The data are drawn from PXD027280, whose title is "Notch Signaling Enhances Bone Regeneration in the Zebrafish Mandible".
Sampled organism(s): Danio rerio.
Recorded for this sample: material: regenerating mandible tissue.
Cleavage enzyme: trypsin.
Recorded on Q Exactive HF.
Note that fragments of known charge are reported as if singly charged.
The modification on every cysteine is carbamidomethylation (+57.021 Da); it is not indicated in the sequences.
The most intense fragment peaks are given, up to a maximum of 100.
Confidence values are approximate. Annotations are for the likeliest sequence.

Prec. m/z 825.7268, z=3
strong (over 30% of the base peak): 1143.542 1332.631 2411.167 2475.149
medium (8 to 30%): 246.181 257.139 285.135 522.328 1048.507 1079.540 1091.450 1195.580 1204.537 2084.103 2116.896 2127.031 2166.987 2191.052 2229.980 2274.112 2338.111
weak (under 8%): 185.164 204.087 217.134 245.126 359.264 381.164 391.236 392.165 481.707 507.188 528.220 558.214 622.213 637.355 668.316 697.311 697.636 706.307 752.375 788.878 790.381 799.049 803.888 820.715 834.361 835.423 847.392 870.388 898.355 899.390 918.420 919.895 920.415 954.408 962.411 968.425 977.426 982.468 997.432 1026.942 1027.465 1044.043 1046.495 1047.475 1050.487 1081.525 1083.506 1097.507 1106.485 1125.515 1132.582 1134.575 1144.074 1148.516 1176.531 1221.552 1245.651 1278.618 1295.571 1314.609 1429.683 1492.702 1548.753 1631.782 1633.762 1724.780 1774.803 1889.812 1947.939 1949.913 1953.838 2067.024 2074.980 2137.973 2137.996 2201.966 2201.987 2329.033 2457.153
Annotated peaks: {"precursor": 2475.149, "b10": 1332.631, "y9": 1143.542, "y9-CH4SO": 1079.540, "b17": 2229.980, "b9": 1204.537, "b2": 285.135, "a2": 257.139, "b8": 1091.450, "y18": 2338.111, "y17-CH4SO": 2127.031, "y17": 2191.052, "y2": 246.181, "y18-CH4SO": 2274.112, "b16": 2116.896, "y4": 522.328, "b18": 2329.033, "b7": 962.411, "b15²⁺": 977.426, "y7-CH4SO": 835.423, "y5": 637.355, "b4": 528.220, "b15": 1953.838, "y9-H2O": 1125.515, "a17": 2201.987, "b10-H2O": 1314.609, "int. PFM[Oxidation]DD": 622.213, "y8": 1046.495, "int. PFM[Oxidation]D": 507.188, "y3": 359.264, "int. PF-CO": 217.134, "b11": 1429.683, "y15": 1947.939, "int. PFM[Oxidation]": 392.165, "int. PF": 245.126, "b3-H2O": 381.164, "b6": 847.392, "b17-H2O²⁺": 1106.485, "b15-H2O²⁺": 968.425, "b7²⁺": 481.707, "b12²⁺": 788.878, "y6": 752.375}
First choice: HFNEYRDELKPFM[Oxidation]DDYLVK (99%)
Molecular formula: C113H163N27O34S
Monoisotopic mass: 2474.1576 Da
Explained intensity: 67%
Bond coverage: 16 of 18
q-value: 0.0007
From protein: Apolipoprotein A-Ib (apoa1b, A0A0R4IKF0)
Residues: 127-145
Taxon: Danio rerio
Observed mass: 2474.159 Da